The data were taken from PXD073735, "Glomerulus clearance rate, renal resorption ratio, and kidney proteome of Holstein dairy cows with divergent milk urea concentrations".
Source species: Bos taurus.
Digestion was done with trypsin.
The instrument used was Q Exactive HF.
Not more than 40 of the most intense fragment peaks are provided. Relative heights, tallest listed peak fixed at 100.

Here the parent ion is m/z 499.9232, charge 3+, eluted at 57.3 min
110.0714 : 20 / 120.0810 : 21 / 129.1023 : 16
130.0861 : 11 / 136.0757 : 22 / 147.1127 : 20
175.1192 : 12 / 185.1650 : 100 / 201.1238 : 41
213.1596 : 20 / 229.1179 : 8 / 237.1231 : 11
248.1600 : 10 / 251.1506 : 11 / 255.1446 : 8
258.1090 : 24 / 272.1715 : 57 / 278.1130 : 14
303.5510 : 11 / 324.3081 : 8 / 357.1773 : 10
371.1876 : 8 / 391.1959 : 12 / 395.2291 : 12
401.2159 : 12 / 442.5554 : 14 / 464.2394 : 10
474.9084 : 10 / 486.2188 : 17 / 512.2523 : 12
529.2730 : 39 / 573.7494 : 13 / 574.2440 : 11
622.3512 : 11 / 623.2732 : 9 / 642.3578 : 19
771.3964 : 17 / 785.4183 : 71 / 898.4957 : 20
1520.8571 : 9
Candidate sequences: {"DLQELQELQEPR": "high, 99%"}
Modifications: none | Chemical formula: C63H104N18O24 | Monoisotopic mass: 1496.7471 Da | Precursor mass error: +0.5 ppm | Share of listed intensity explained: 31% | Backbone bonds with an ion: 9 of 11 | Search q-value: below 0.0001
Matched peaks: 175.1192 [y1] | 272.1715 [y2] | 401.2159 [y3] | 529.2730 [y4] | 642.3578 [y5] | 771.3964 [y6] | 229.1179 [b2] | 357.1773 [b3] | 486.2188 [b4] | 255.1446 [y2-NH3] | 201.1238 [a2]